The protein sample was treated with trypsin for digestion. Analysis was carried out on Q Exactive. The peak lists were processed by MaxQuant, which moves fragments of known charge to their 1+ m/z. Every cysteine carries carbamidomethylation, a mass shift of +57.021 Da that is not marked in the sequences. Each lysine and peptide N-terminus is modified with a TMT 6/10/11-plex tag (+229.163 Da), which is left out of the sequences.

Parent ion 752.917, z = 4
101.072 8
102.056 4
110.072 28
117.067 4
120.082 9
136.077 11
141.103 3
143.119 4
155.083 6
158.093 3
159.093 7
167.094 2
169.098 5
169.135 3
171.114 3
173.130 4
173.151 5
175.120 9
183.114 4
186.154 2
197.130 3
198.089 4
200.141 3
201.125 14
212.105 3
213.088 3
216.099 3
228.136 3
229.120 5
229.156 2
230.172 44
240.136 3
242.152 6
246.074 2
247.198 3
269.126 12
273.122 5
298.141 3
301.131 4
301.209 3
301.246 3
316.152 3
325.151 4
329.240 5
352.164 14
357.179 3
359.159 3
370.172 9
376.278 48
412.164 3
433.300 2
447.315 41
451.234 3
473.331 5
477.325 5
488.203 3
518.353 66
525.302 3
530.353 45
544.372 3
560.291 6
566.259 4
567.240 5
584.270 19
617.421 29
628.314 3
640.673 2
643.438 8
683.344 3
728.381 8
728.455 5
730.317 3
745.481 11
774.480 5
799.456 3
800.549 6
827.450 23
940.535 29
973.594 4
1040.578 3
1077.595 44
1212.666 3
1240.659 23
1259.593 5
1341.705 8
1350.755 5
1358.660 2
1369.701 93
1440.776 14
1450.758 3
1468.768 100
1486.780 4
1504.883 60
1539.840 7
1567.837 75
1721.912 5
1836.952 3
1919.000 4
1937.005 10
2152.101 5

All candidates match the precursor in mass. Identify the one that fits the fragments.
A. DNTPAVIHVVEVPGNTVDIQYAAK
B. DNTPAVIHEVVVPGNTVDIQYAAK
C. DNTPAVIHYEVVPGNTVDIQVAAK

C; DNTPAVIHYEVVPGNTVDIQVAAK. Ion matches (b and y): 8 for A, 8 for B and 17 for C.

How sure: 99%
Peak identities: 376.278 = y1, 447.315 = y2, 518.353 = y3, 617.421 = y4, 745.481 = y5, 973.594 = y7, 560.291 = b3, 728.381 = b5, 827.450 = b6, 940.535 = b7, 1077.595 = b8, 1240.659 = b9, 1369.701 = b10, 1468.768 = b11, 1567.837 = b12, 1721.912 = b14, 1937.005 = b16, 728.455 = y5-NH3, 1450.758 = b11-H2O, 1919.000 = b16-H2O, 799.456 = a6, 1212.666 = a9, 1341.705 = a10, 1440.776 = a11, 1539.840 = a12, 141.103 = internal-PA-CO, 143.119 = internal-AV-CO, 155.083 = internal-PG, 169.098 = internal-PA, 169.135 = internal-VP-CO, 171.114 = internal-AV, 173.130 = internal-TV-CO, 183.114 = internal-TV-H2O, 197.130 = internal-VP, 198.089 = internal-NT-H2O, 200.141 = internal-QV-CO, 201.125 = internal-TV, 216.099 = internal-NT, 228.136 = internal-QV, 229.120 = internal-EV, 242.152 = internal-IQ, 269.126 = internal-PGN, 273.122 = internal-GNT, 298.141 = internal-TVD-H2O, 301.131 = internal-HY, 316.152 = internal-TVD, 357.179 = internal-DIQ, 370.172 = internal-PGNT, 584.270 = internal-PGNTVD, 101.072 = imm(Q), 102.056 = imm(E), 110.072 = imm(H), 136.077 = imm(Y), 230.172 = tag ion